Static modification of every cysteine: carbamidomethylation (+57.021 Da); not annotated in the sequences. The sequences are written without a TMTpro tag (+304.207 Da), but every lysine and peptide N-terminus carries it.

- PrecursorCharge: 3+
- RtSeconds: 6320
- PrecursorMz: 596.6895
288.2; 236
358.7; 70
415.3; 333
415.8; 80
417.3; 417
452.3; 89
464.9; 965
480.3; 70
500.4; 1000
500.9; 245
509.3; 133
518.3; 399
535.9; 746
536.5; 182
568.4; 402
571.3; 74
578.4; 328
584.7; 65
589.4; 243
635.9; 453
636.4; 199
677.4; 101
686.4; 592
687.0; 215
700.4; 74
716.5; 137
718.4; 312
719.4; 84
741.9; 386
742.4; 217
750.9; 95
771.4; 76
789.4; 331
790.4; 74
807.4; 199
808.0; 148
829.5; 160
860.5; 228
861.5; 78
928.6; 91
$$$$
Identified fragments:
500.4,b8 2+
464.9,b7 2+
535.9,b9 2+
686.4,b12 2+
635.9,b11 2+
417.3,y3
518.3,y4
741.9,b13-H2O 2+
789.4,y7
718.4,y6
589.4,y5
288.2,y2
860.5,y8
807.4,b14 2+
829.5,b6
716.5,b5
677.4,b12-H2O 2+
750.9,b13 2+
928.6,b7
719.4,y6 iso1
861.5,y8 iso1
771.4,y7-H2O
571.3,y5-H2O
700.4,y6-H2O
790.4,y7 iso1
480.3,y9 2+
358.7,b5 2+
Best hit: GLLGALVAAEATELR - confident
Calculated mass: 1787.0477 Da
Precursor mass error: -0.6 ppm
Intensity explained: 74%
Bond coverage: 10 of 14
Taxon: Streptomyces formicae
Measured neutral mass: 1787.047 Da
Order not shown by the fragments: G1-A5

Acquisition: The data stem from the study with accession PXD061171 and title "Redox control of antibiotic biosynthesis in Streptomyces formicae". Material from Streptomyces formicae was analysed. Enzymatic digestion was performed using trypsin. Note that the data were acquired on Orbitrap Eclipse with CID fragmentation. Low-resolution MS/MS; allow 0.5 m/z on fragment masses.